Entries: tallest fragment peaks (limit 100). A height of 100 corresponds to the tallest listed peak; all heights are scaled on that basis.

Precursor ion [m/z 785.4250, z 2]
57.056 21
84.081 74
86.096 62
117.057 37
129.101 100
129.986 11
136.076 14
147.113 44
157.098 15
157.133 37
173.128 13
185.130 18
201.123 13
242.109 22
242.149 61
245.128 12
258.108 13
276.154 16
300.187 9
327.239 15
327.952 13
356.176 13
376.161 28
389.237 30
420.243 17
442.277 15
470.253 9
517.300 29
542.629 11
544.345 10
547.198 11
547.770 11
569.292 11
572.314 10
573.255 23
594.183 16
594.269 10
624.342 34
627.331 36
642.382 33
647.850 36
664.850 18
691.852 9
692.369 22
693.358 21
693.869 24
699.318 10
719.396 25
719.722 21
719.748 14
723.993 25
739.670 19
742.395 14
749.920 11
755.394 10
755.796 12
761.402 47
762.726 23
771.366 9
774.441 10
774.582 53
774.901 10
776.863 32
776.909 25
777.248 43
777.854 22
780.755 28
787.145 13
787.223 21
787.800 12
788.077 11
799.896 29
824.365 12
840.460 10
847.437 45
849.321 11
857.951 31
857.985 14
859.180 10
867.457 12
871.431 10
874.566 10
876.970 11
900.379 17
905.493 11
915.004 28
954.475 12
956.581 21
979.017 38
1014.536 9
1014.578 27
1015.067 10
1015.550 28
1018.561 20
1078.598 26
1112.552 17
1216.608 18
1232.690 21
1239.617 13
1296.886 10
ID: AIGISNFNHVQIEK, confident
Mods: none | Chemical formula: C70H112N20O21 | Intensity explained: 28% | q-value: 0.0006 | Measured neutral mass: 1568.835 Da | Residues whose order the peaks leave open: A1-I2, I4-N6, N8-H9
What each peak is: 84.081 imm(K-NH3), 86.096 imm(L/I), 129.101 y1-H2O, 147.113 y1, 157.133 a2, 185.130 b2, 242.149 b3, 276.154 y2, 389.237 y3, 517.300 y4, 647.850 b12(2+), 664.850 y11(2+), 693.358 y12(2+), 776.909 prec-NH3(2+), 867.457 y7, 954.475 b9, 1014.536 y8

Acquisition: The sample was prepared from Equus caballus. Digestion enzyme: trypsin. Fragmentation mode: CID.